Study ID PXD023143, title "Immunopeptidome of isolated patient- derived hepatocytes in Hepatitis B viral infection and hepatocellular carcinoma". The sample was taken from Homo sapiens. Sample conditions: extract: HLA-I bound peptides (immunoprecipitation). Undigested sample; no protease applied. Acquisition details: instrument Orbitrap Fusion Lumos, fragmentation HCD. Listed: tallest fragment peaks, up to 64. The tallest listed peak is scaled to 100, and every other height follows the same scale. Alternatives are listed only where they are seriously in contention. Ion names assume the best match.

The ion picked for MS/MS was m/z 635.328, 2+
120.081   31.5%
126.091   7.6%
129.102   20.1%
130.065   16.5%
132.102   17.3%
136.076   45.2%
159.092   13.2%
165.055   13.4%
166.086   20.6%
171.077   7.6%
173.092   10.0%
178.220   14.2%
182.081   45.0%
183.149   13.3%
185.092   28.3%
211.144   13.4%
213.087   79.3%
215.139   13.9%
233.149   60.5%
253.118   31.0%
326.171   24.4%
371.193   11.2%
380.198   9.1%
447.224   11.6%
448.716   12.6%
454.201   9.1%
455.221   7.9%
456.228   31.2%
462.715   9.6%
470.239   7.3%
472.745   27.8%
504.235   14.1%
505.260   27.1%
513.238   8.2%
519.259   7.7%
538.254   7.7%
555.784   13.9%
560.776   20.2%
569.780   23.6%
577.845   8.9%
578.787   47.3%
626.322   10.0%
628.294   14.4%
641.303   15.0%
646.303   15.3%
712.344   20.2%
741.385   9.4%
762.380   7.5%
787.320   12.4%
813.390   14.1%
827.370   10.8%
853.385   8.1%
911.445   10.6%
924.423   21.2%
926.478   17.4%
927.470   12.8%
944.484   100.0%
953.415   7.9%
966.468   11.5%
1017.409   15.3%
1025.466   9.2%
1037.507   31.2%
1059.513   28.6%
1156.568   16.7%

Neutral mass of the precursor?
The expression (m/z − 1.00728) × 2 evaluates to 1268.641 Da.

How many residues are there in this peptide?
Its length is 11 residues.

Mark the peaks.
y1 = 132.102; y2 = 233.149; y8 = 944.484; y8++ = 472.745; y9 = 1059.513; y10 = 1156.568; y10++ = 578.787; b2 = 211.144; b3 = 326.171; b5 = 538.254; b8 = 966.468; b9 = 1037.507; b9++ = 519.259; b10++ = 569.780; y2-H2O = 215.139; y8-H2O = 926.478; b7-H2O = 762.380; b10-H2O++ = 560.776; a2 = 183.149; precursor-H2O++ = 626.322; AT internal = 173.092; PD-CO internal = 185.092; PD internal = 213.087; PDKN internal = 455.221; PDKNW internal = 641.303; PDKNWA internal = 712.344; imm W = 159.092

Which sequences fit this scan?
IPDPDKNWATL (high)

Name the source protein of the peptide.
Nuclear factor NF-kappa-B p105 subunit (NFKB1, P19838), residues 825 to 835.

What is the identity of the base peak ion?
The m/z 944.484 peak is y8, meaning the last 8 residues (PDKNWATL), charge 1+.

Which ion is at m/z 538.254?
m/z 538.254 is b5: the first 5 residues (IPDPD), charge 1+.

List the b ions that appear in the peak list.
b2, b3, b5, b8, b9 and b10.